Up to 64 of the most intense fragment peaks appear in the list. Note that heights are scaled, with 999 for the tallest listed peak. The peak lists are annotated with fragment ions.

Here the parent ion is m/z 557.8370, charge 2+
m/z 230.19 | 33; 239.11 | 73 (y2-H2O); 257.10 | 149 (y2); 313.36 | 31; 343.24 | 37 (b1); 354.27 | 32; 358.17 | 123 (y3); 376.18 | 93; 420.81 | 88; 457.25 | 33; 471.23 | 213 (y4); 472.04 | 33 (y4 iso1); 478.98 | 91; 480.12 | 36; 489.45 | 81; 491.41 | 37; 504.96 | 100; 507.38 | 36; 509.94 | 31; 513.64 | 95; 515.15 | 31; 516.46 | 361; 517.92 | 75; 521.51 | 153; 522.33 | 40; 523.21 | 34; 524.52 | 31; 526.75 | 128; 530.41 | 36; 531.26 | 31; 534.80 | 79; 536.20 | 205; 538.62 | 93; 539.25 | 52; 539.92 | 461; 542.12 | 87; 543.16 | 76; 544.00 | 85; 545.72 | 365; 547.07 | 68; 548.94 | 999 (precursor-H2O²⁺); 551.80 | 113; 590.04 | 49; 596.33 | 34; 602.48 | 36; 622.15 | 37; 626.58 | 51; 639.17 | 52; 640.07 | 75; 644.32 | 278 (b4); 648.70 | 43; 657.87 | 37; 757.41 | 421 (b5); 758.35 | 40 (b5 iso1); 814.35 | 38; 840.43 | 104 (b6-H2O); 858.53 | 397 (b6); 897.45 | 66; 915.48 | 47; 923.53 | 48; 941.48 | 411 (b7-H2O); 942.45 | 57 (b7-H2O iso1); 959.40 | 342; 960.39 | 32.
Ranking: {"[TMT6plex]-LTTVLTTH": "firm, 99%"}
Chemical formula: C47[13C]4H88N11[15N]O15
Monoisotopic mass: 1113.6597 Da
Intensity explained: 43%
Bond coverage: 4 of 7
Species: Mus musculus

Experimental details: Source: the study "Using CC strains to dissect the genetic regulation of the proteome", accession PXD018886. The material is from Mus musculus. For digestion, trypsin was used. Spectra from Orbitrap Fusion Lumos, fragmentation method CID. Fragment m/z values are accurate only to about 0.5.